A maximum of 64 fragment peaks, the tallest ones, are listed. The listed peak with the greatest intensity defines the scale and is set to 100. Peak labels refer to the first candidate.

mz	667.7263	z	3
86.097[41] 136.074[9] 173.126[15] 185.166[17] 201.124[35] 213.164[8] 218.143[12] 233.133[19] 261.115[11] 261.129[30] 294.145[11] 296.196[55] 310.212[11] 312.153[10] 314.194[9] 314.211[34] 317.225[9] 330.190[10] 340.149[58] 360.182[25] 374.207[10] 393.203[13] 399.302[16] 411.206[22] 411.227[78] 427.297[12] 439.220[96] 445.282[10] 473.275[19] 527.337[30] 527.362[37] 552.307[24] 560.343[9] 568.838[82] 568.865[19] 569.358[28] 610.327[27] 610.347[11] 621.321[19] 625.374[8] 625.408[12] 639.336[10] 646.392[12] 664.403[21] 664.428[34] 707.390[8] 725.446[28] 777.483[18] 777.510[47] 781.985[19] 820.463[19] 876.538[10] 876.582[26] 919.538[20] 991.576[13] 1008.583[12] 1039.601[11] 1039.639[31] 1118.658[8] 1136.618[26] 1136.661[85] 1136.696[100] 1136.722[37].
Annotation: {"527.362": "y5+", "664.403": "y6+ +H", "777.510": "y7+ +L", "876.582": "y8+ +V", "1039.639": "y9+ +Y", "1136.696": "y10+ +P", "568.838": "y10++", "725.446": "y13++ +SLL", "781.985": "y14++ +I", "340.149": "b3+ +(-17.03)-QDL", "439.220": "b4+ +V", "552.307": "b5+ +I", "639.336": "b6+ +S", "201.124": "y2-NH3+", "621.321": "b6-H2O+", "919.538": "b17-NH3++", "312.153": "a3+", "411.227": "a4+", "296.196": "int(ISL-H2O)", "310.212": "int(PLV)", "314.211": "int(ISL)", "374.207": "int(LPY)", "473.275": "int(LPYV)", "707.390": "int(PYVLHP)", "86.097": "immonium L/I", "136.074": "immonium Y"}
Sequence: (-17.03)-QDLVISLLPYVLHPLVAK (prob. 99%)
Formula: C97H157N21O24
Monoisotopic mass: 2000.1710 Da
Mass error: -7.0 ppm
Intensity explained: 58%
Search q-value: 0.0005
Protein match: Alpha-aminoadipic semialdehyde synthase, mitochondrial (AASS, Q9UDR5)
Location: 547-564
Taxon: Homo sapiens
Residues the ladder does not order: Q1-L3, P14-K18

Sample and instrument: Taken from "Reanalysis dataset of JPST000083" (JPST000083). Organism(s): Homo sapiens. Sample details: strain: 414C2 induced pluripotent stem cell line; material: cells. Cleavage enzyme: trypsin. Instrument = TripleTOF 5600.